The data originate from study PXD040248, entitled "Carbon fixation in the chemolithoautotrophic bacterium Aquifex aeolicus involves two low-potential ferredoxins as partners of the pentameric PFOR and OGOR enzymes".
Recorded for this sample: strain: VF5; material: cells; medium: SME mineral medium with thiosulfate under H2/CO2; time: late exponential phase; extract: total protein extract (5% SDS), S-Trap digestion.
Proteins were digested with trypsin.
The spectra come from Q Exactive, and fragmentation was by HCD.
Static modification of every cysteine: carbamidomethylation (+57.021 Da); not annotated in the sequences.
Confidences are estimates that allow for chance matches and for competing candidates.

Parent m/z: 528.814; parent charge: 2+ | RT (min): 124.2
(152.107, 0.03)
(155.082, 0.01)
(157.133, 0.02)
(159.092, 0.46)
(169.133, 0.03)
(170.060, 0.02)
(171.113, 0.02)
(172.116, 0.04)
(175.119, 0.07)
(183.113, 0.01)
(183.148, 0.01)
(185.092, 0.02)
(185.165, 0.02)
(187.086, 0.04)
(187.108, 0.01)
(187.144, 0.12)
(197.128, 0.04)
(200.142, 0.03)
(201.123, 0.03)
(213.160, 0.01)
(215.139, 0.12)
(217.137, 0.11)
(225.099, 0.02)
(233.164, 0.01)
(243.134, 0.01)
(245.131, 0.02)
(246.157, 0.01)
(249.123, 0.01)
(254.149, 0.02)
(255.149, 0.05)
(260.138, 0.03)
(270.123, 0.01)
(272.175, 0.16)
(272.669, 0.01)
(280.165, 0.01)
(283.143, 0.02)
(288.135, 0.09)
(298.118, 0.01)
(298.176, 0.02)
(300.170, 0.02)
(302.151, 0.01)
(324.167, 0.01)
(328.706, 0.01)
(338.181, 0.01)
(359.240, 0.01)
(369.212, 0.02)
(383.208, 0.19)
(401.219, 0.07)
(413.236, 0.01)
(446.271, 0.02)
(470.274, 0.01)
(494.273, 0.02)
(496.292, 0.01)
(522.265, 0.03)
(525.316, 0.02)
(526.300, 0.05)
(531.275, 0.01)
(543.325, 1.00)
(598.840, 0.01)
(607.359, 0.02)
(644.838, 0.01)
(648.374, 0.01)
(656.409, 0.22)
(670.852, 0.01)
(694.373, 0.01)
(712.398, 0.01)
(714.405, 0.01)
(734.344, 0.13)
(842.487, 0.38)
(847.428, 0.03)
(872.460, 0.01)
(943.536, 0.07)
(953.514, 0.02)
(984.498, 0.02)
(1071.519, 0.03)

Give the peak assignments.
m/z 175.119: y1
m/z 246.157: y2
m/z 359.240: y3
m/z 446.271: y4
m/z 543.325: y5
m/z 656.409: y6
m/z 328.706: y6²⁺
m/z 842.487: y7
m/z 943.536: y8
m/z 215.139: b2
m/z 401.219: b3
m/z 525.316: y5-H2O
m/z 526.300: y5-NH3
m/z 413.236: y7-NH3²⁺
m/z 197.128: b2-H2O
m/z 383.208: b3-H2O
m/z 496.292: b4-H2O
m/z 187.144: a2
m/z 183.113: int(SL-H2O)
m/z 185.092: int(PS)
m/z 201.123: int(SL)
m/z 260.138: int(TW-CO)
m/z 270.123: int(TW-H2O)
m/z 272.175: int(WL-CO)
m/z 280.165: int(LPS-H2O)
m/z 288.135: int(TW)
m/z 298.176: int(LPS)
m/z 300.170: int(WL)
m/z 369.212: int(PSLA)
m/z 159.092: immonium W

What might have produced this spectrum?
LTWLPSLAR
Est. probability: 99%
Alternative assignments: none

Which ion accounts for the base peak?
What appears at m/z 543.325 is y5, namely the last 5 residues (PSLAR), charge 1+.

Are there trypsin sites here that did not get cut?
The peptide contains none.